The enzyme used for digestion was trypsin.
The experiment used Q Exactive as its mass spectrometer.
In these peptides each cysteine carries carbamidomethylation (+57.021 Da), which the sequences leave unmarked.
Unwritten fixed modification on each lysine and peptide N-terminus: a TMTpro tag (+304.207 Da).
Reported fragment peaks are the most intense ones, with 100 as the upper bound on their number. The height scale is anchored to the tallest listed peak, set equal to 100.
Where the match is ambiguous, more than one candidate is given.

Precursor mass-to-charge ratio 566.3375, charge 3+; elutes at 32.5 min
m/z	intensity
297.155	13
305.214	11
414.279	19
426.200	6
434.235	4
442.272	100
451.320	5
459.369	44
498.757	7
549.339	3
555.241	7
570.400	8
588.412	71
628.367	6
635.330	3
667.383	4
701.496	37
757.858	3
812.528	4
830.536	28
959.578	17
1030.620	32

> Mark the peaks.
305.214 (tag ion), 414.279 (a1), 442.272 (b1), 451.320 (y1), 628.367 (y8²⁺), 667.383 (b3), 1030.620 (b6)

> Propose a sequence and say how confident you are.
  HPQLHIESK | 0.90